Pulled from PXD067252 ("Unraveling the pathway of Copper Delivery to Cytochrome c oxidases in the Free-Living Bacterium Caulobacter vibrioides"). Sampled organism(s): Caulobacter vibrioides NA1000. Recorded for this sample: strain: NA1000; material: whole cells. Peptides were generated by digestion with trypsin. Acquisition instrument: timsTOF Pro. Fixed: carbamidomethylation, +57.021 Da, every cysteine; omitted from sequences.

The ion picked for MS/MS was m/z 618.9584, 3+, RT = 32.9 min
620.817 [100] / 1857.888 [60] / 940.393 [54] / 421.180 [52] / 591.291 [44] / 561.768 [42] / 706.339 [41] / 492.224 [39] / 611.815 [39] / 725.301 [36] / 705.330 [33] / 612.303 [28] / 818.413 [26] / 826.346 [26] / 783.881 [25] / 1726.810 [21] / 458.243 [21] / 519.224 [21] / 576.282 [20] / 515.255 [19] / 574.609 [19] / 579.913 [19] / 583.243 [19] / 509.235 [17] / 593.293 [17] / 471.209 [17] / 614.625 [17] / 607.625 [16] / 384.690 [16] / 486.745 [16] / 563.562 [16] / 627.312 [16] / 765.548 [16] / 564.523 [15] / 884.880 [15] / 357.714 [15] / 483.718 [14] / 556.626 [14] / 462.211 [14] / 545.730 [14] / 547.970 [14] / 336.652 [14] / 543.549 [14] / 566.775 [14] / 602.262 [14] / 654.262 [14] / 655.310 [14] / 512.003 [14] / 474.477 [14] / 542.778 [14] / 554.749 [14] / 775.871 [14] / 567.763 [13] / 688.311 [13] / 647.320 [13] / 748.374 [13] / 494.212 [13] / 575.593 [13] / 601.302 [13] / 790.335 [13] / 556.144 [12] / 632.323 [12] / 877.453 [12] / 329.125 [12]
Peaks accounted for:
  940.393 b10
  421.180 y3
  591.291 y5
  492.224 y4
  725.301 b7
  705.330 y6
  818.413 y7
  826.346 b8
  783.881 y15++
  1726.810 y16
  458.243 y8++
  519.224 b11++
  515.255 y10++
  486.745 y9++
  566.775 b12-H2O++
  654.262 b6
  688.311 y6-NH3
  601.302 y12++
Matches:
  GACDLHATGGPLNVADMR: 99%
Modified residues: only the fixed ones
Elemental formula: C75H123N25O26S2
Precursor error: +1.1 ppm
Backbone bonds with an ion: 12 of 17
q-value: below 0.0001
Taxon: Caulobacter vibrioides
Measured neutral mass: 1853.853 Da